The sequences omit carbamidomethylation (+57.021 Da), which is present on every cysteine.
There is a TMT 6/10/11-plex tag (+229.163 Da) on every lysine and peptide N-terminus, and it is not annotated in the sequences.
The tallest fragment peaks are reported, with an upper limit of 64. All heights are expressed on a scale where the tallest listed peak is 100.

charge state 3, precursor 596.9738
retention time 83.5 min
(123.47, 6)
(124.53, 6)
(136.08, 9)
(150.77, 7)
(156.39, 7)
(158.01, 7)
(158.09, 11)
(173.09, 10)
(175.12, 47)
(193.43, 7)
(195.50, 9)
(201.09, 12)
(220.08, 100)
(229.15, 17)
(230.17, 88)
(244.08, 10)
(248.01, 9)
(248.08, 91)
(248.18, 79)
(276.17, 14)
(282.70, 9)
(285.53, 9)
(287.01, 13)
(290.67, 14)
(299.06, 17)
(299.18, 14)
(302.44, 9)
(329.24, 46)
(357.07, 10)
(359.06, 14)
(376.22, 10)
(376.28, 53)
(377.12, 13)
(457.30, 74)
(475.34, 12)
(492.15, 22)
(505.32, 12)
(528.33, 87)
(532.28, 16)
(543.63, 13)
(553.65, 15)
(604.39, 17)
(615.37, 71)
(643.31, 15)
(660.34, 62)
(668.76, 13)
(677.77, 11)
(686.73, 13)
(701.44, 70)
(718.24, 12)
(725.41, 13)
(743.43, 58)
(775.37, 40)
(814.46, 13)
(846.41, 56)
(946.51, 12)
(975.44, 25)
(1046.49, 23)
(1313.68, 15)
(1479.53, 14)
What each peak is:
158.09,y1-NH3
173.09,internal AE-CO
175.12,y1
201.09,internal AE
230.17,whole tag
276.17,y2
329.24,b1
457.30,b2
528.33,b3
532.28,y4
615.37,b4
643.31,y5-NH3
660.34,y5
743.43,b5
775.37,y6
814.46,b6
846.41,y7
975.44,y8
1046.49,y9
Putative IDs:
1. VQASQAEADQQQTR (firm)
Formula: C69[13C]4H122N23[15N]O28
Calculated monoisotopic mass: 1787.8965 Da
Precursor mass error: +1.7 ppm
Explained intensity: 48%
Backbone bonds with an ion: 12 of 13
Organism: Homo sapiens
Peptide ends: one end was not made by the enzyme
Order not shown by the fragments: none

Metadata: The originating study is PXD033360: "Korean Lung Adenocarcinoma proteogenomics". The origin of the sample is Homo sapiens. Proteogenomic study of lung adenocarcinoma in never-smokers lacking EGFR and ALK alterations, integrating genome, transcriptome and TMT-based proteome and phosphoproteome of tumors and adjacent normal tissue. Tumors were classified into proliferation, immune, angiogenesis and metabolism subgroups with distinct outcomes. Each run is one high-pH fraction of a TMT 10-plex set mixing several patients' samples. Experimental condition: material: lung tissue; clinical group: never-smoker lung adenocarcinoma without EGFR or ALK alteration; extract: tryptic peptides, high-pH reversed-phase fraction, global proteome; fraction: 16. Proteins were cut into peptides with trypsin. MS2 spectra: HCD, acquired on Q Exactive.